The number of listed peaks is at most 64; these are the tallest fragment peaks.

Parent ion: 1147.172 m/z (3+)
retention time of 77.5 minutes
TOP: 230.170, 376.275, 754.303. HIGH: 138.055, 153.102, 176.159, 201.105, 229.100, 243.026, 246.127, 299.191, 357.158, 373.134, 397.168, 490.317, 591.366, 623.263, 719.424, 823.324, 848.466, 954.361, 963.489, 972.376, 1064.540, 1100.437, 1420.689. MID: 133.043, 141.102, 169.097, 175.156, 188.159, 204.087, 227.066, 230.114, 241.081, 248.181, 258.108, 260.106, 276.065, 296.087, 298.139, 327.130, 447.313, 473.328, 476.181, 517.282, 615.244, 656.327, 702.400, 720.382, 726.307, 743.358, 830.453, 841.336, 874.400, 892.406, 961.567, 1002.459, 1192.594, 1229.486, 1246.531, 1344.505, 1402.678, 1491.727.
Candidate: (tmt)-S(ph)PEMSMQEDC(cam)ISDIAPM(ox)QTDEQTNK(tmt) (prob. 0.90)
Molecular formula: C130[13C]8H226N33[15N]2O56PS4
Calculated mass: 3438.4742 Da
Explained intensity: 65%
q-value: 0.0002
Organism: Homo sapiens
Observed mass: 3438.494 Da
Residues the ladder does not order: P2-E3, C10-M17
What each peak is:
376.275,y1
490.317,y2
591.366,y3
719.424,y4
848.466,y5
963.489,y6
1064.540,y7
1192.594,y8
397.168,b1
623.263,b3
754.303,b4
841.336,b5
972.376,b6
1100.437,b7
1229.486,b8
1344.505,b9
702.400,y4-NH3
830.453,y5-H2O
656.327,b4-H3PO4
743.358,b5-H3PO4
823.324,b5-H2O
874.400,b6-H3PO4
954.361,b6-H2O
1002.459,b7-H3PO4
1246.531,b9-H3PO4
726.307,a4
141.102,int AP-CO
169.097,int AP
230.114,int QT
258.108,int QE
260.106,int MQ
276.065,int DC(cam)
373.134,int QED
476.181,int SMQE
133.043,imm. C(cam)
230.170,cleaved tag

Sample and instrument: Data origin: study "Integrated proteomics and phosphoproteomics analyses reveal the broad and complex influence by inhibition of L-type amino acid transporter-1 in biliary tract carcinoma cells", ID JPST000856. Derived from Homo sapiens. Sample details: strain: KKU-213; material: biliary tract cancer cells; extract: IMAC phosphopeptide enrichment. Digestion protease: trypsin. Recorded on Q Exactive.